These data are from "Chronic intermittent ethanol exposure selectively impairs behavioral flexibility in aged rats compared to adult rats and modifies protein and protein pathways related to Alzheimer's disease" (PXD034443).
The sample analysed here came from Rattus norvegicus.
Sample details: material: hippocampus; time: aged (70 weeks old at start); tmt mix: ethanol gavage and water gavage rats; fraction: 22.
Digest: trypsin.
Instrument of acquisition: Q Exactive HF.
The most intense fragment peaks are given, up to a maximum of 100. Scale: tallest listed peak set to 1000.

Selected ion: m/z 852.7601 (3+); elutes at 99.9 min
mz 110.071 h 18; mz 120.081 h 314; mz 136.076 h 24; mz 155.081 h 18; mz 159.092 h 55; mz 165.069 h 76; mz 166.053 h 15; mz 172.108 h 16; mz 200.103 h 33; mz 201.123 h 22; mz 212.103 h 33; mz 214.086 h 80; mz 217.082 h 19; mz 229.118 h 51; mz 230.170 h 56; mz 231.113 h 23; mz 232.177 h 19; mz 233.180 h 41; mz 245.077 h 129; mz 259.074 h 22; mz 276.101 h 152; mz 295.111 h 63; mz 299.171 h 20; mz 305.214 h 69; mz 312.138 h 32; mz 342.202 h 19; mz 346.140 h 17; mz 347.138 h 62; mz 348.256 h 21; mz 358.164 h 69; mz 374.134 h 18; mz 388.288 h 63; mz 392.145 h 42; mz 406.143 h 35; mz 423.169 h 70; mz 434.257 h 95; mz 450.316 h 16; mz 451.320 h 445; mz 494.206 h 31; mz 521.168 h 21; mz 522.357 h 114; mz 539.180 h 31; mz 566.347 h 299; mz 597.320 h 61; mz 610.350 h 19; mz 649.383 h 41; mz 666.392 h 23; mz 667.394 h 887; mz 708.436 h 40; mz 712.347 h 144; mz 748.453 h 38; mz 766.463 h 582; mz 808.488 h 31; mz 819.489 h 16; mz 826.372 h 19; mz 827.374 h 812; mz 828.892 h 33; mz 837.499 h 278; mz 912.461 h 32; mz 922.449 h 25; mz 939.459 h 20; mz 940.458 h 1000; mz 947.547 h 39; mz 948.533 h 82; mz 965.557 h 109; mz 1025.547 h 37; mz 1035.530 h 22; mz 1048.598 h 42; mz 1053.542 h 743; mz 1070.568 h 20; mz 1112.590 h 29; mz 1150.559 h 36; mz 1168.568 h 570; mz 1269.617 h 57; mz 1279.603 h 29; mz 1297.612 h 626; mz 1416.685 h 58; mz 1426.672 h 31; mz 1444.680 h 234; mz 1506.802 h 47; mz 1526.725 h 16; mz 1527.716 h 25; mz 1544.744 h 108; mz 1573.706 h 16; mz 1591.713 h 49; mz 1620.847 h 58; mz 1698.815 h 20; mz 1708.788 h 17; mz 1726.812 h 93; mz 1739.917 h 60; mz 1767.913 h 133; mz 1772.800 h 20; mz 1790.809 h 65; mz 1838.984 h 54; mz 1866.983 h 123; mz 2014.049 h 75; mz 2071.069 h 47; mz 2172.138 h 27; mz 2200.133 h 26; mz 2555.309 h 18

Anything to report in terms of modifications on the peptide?
Yes, specifically a TMTpro tag on the N-terminus, oxidation on M10 and a TMTpro tag on K16.

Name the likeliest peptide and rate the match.
(+304.21)-EYDDLLDEFM(+15.99)QAVTDK(+304.21) [99%]

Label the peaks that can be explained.
| m/z | ion |
|---|---|
| 940.458 | b5 |
| 667.394 | y3 |
| 827.374 | b4 |
| 1053.542 | b6 |
| 1297.612 | b8 |
| 766.463 | y4 |
| 1168.568 | b7 |
| 451.320 | y1 |
| 120.081 | imm(F) |
| 566.347 | y2 |
| 837.499 | y5 |
| 1444.680 | b9 |
| 276.101 | int M(+15.99)Q |
| 712.347 | b3 |
| 245.077 | int DE |
| 965.557 | y6 |
| 434.257 | b1 |
| 1726.812 | b12-CH4SO |
| 948.533 | y6-NH3 |
| 423.169 | int FM(+15.99)Q |
| 305.214 | intact tag |
| 358.164 | int LDE |
| 1790.809 | b12 |
| 295.111 | int FM(+15.99) |
| 347.138 | int M(+15.99)QA |
| 597.320 | b2 |
| 1416.685 | a9 |
| 1269.617 | a8 |
| 229.118 | int DL |
| 1591.713 | b10 |
| 392.145 | int DEF |
| 1048.598 | y7-CH4SO |
| 649.383 | y3-H2O |
| 947.547 | y6-H2O |
| 748.453 | y4-H2O |
| 1025.547 | a6 |
| 1150.559 | b7-H2O |
| 200.103 | int QA |
| 912.461 | a5 |
| 1426.672 | b9-H2O |
| 494.206 | int FM(+15.99)QA |
| 539.180 | int DEFM(+15.99) |
| 1112.590 | y7 |
| 1279.603 | b8-H2O |
| 922.449 | b5-H2O |
| 1527.716 | b10-CH4SO |
| 136.076 | imm(Y) |
| 201.123 | int VT |
| 1035.530 | b6-H2O |
| 1772.800 | b12-H2O |
| 299.171 | int QAV |
| 217.082 | int TD |
| 342.202 | int DLL |
| 374.134 | int DEF-H2O |
| 172.108 | int QA-CO |
| 1573.706 | b10-H2O |
| 819.489 | y5-H2O |

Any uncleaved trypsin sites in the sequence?
It has none.

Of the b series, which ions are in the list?
b1, b2, b3, b4, b5, b6, b7, b8, b9, b10 and b12.

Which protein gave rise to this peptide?
Malic enzyme (Me3, A0A0G2K4C6), residues 309 to 324 (other genes whose proteins hold it: 1).

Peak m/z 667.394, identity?
m/z 667.394 is y3: the last 3 residues (TDK), charge 1+.